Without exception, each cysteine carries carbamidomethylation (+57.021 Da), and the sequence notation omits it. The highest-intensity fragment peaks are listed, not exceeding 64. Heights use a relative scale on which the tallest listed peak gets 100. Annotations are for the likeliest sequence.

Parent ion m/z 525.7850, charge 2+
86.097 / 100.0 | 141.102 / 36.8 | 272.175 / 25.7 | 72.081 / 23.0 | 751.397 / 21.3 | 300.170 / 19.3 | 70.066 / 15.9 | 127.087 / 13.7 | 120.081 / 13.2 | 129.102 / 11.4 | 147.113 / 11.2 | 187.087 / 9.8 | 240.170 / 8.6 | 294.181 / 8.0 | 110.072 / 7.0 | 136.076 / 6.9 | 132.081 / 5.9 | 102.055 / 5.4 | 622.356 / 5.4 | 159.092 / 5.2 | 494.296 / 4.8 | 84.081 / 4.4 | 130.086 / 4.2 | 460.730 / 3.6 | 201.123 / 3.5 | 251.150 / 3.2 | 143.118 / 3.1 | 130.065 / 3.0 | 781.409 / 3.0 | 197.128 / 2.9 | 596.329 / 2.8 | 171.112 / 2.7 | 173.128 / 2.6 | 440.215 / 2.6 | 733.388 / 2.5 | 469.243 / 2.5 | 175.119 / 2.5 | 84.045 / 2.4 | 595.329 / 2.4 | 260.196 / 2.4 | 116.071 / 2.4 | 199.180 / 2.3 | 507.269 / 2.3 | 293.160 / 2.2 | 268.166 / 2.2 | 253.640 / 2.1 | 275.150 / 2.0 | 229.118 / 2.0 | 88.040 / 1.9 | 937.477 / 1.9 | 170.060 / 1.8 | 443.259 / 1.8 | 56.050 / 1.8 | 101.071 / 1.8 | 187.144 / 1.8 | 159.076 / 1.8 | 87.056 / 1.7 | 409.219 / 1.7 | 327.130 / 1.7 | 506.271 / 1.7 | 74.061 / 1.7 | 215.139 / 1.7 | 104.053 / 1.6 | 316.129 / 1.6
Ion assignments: 147.11 -> y1, 294.18 -> y2, 494.30 -> y4, 622.36 -> y5, 751.40 -> y6, 937.48 -> y7, 469.24 -> y7^2+, 300.17 -> b2, 129.10 -> y1-18, 130.09 -> y1-17, 733.39 -> y6-18, 460.73 -> y7-17^2+, 272.18 -> a2, 173.13 -> int(SI-28), 201.12 -> int(SI), 316.13 -> int(WE), 84.05 -> Imm-E-18, 84.08 -> Imm-K-17, 86.10 -> Imm-L/I, 101.07 -> Imm-Q, 102.06 -> Imm-E, 120.08 -> Imm-F, 159.09 -> Imm-W
Possible identities:
* LWEQSIFK (0.99)
Modified residues: none | Elemental formula: C51H75N11O13 | Monoisotopic mass: 1049.5546 Da | Mass error: +0.8 ppm | Cleavages seen: 6 of 7 | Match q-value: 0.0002 | Neutral mass: 1049.555 Da

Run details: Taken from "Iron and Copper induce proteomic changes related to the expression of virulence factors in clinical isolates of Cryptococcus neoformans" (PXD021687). The sample originates from Cryptococcus neoformans VNI. Recorded for this sample: strain: clinical isolate 2807 (VNI); material: cytoplasmic protein extract of yeast cells; medium: minimal medium. The protease used was trypsin. These spectra were measured on Q Exactive HF.